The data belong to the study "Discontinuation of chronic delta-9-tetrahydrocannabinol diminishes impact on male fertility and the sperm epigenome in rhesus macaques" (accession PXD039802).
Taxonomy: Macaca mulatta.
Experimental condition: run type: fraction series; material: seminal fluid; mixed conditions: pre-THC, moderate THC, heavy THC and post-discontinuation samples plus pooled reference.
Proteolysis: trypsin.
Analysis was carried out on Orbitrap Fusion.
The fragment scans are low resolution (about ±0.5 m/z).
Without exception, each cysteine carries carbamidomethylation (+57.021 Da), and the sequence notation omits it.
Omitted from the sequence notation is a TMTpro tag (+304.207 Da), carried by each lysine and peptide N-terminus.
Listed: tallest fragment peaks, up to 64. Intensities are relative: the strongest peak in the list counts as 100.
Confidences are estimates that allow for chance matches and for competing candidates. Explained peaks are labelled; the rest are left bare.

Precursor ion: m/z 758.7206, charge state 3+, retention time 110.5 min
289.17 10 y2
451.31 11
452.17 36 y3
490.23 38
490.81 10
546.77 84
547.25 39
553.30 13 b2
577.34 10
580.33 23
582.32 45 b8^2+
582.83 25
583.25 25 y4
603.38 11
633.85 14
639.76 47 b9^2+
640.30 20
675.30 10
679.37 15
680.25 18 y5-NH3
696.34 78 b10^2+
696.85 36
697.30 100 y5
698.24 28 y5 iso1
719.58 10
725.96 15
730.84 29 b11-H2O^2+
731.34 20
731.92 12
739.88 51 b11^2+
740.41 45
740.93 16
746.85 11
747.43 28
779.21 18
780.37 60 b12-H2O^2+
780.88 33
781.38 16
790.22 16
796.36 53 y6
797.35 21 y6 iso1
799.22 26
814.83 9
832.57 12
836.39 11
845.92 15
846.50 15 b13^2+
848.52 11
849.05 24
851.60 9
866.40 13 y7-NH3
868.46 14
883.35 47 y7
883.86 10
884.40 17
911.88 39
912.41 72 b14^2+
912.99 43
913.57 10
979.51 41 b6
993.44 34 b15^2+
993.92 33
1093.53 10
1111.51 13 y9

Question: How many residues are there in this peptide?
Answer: 17 residues.

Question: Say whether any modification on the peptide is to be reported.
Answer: No, none to report.

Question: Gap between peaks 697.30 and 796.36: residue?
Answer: Taking the difference yields 99.06, in agreement with valine (V), residue mass 99.07.

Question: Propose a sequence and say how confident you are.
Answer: TFPEEAIADLSVNMYNR
P(correct): 0.99

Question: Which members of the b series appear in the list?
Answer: b2, b6, b8, b9, b10, b11, b13, b14 and b15.

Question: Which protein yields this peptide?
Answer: Neuroserpin (SERPINI1, F6V360), residues 20 to 36.

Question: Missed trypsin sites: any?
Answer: There are none.

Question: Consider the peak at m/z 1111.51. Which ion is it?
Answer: Ion y9 is the peak at m/z 1111.51: the last 9 residues (DLSVNMYNR), charge 1+.